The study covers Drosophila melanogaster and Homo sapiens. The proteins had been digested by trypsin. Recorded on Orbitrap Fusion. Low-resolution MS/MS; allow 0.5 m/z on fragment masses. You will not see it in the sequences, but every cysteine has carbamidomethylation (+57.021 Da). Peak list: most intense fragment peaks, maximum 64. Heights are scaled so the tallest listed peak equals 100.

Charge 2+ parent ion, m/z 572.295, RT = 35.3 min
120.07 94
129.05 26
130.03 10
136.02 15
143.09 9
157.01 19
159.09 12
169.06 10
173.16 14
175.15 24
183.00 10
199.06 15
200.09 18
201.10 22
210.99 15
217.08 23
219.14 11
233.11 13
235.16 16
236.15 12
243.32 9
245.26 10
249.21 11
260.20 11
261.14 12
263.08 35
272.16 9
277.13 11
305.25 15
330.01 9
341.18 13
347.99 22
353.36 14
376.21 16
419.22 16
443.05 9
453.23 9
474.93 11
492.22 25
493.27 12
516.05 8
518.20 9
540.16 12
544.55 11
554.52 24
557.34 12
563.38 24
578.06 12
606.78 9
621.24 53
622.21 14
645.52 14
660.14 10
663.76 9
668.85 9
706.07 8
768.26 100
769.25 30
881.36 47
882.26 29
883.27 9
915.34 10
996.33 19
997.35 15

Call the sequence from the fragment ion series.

The uncharged mass of the precursor at m/z 572.295 (2+) is 1142.575 Da.

From the C-terminus, the y series, with water plus one proton (19.018) as its origin:
y1 175.15: +156.13 = R
y 492.22: +317.07 = a gap, perhaps M + W
y 621.24: +129.02 = E
y 768.26: +147.02 = F
y 881.36: +113.10 = L/I
y 996.33: +114.97 = D
MH+ exceeds the last y ion by 147.25, corresponding to F

Stepping through the b ions from the N-terminus, beginning from a proton (1.007):
b2 263.08: +262.07 = a gap, perhaps D + F, or D + M(+15.99), or M + M, or V + Y
b3 376.21: +113.13 = L/I

Combined: FDLFE<317.07>R. These steps give only the mass of each gap. Any L could be I.

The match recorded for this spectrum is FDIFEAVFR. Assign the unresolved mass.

The gap of 317.07 is AVF, calculated 317.174.
The peptide's calculated mass is 1142.576 Da.

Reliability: confident
Peak labels: {"y6": 768.26, "y5": 621.24, "y7": 881.36, "b2": 263.08, "y6 isotope": 769.25, "y7 isotope": 882.26, "y4": 492.22, "precursor-H2O++": 563.38, "y1": 175.15, "a3": 347.99, "y8": 996.33, "y1-H2O": 157.01, "b3": 376.21, "a2": 235.16, "y8 isotope": 997.35, "y5 isotope": 622.21}